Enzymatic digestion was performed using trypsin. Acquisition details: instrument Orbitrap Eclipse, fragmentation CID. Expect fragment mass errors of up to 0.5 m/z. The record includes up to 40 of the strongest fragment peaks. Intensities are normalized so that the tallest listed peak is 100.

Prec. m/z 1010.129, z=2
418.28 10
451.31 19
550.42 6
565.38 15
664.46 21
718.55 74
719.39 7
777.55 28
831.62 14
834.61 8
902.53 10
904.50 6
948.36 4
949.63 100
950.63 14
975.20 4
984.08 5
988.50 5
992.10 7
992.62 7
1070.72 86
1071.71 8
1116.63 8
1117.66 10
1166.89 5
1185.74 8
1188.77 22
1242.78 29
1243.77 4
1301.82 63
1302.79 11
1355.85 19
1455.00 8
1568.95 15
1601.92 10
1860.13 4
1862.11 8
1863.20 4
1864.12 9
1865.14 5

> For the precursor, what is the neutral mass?
In daltons, 2018.243, from (m/z − 1.00728) × 2.

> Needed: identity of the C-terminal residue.
Lysine, K.

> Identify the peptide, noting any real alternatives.
[TMTpro]-LFVIGDPAALPAVK[TMTpro]
Chance of being right: 0.99

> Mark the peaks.
y1	451.31
y2	550.42
y4	718.55
y5	831.62
y6	902.53
y8	1070.72
y9	1185.74
y10	1242.78
y11	1355.85
y12	1455.00
y13	1601.92
b1	418.28
b2	565.38
b3	664.46
b4	777.55
b5	834.61
b6	949.63
b8	1117.66
b9	1188.77
b10	1301.82
b13	1568.95
y4 13C	719.39
b6 13C	950.63
y8 13C	1071.71
y10 13C	1243.77
b10 13C	1302.79

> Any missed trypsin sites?
None.

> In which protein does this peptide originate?
Putative ABC transporter ATP-binding protein (KY5_7779, A0A291QMP8), residues 124 to 137.